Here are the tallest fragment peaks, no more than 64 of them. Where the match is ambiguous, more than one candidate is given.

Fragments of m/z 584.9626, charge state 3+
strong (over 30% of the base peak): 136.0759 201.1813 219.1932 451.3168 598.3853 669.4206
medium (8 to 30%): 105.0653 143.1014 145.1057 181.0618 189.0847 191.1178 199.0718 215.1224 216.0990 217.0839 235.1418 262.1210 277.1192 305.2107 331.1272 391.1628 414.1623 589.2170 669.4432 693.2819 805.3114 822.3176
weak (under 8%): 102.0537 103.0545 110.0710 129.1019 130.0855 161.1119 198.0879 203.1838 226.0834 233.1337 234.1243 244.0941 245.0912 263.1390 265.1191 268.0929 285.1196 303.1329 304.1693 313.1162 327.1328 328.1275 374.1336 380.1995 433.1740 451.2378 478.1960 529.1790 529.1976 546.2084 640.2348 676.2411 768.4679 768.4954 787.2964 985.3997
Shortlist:
- SQSENFEYVAFK(+304.21) (0.99)
Modifications: an iTRAQ 8-plex tag on K12
Elemental formula: C73[13C]7H117N18[15N]O25
Calculated mass: 1751.8673 Da
Error: -0.8 ppm
Cleavages seen: 9 of 11
Observed mass: 1751.866 Da
Annotated peaks: 451.32: y_1 | 598.39: y_2 | 669.42: y_3 | 768.50: y_4 | 216.10: b_2 | 303.13: b_3 | 546.21: b_5 | 693.28: b_6 | 822.32: b_7 | 985.40: b_8 | 198.09: b_2-H2O | 199.07: b_2-NH3 | 285.12: b_3-H2O | 414.16: b_4-H2O | 529.20: b_5-NH3 | 805.31: b_7-NH3 | 226.08: internal-EN-H2O | 235.14: internal-YV-CO | 244.09: internal-EN | 263.14: internal-YV | 277.12: internal-FE | 391.16: internal-ENF | 102.05: E immonium | 136.08: Y immonium | 305.21: whole tag

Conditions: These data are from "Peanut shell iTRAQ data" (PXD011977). Derived from Arachis hypogaea. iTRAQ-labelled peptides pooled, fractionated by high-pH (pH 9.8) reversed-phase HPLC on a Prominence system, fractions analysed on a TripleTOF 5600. Sample conditions: run type: fraction series; material: shell; extract: high-pH reversed-phase peptide fraction; itraq channels: mixed treatment conditions. Protease: trypsin. Tandem mass spectra were obtained on TripleTOF 5600.